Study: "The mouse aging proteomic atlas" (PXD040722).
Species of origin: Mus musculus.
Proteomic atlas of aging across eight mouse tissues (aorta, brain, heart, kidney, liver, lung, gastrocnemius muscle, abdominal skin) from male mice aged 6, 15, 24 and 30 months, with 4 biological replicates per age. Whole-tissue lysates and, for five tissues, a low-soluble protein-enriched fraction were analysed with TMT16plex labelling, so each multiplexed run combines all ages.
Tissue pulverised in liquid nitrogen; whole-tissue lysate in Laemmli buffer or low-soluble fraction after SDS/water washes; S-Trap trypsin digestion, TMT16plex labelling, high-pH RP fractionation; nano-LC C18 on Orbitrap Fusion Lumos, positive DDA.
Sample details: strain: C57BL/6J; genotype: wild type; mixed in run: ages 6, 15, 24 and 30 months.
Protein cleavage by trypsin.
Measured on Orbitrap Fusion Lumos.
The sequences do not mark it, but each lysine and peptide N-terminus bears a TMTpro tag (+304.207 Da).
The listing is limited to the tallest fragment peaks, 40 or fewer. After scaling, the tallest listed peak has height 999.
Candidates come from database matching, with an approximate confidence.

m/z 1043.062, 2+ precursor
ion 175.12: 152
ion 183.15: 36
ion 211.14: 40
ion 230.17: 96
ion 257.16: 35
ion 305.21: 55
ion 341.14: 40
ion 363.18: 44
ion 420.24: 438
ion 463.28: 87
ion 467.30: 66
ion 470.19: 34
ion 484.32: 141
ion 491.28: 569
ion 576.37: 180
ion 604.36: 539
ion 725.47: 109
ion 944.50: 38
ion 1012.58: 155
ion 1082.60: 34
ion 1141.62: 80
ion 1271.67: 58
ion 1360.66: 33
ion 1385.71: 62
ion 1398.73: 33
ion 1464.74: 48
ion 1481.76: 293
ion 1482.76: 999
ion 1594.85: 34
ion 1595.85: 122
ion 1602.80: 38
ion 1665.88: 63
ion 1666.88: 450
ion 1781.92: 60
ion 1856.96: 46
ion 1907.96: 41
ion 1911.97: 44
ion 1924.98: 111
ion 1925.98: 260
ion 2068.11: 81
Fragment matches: y(1) at 175.12, y(4) at 484.32, y(6) at 725.47, y(9) at 1012.58, y(10) at 1141.62, y(13) at 1481.76, y(14) at 1594.85, y(15) at 1665.88, b(1) at 420.24, b(2) at 491.28, b(3) at 604.36, b(6) at 944.50, b(10) at 1360.66, y(2)-NH3 at 257.16, y(4)-NH3 at 467.30, y(13)-NH3 at 1464.74, a(2) at 463.28, a(3) at 576.37, int(LP-CO) at 183.15, int(LP) at 211.14, int(PNE) at 341.14, int(PNEE) at 470.19, whole tag at 305.21
Best match: DALPNEEGTELQPIVR [99%]
Modifications: only the fixed ones; Molecular formula: C84[13C]7H150N22[15N]2O31; Matched intensity: 56%; Bond coverage: 8 of 15; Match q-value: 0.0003; Protein: Choline transporter-like protein 3 (Slc44a3, Q921V7); Position in protein: 641-656; Organism: Mus musculus; Measured neutral mass: 2084.109 Da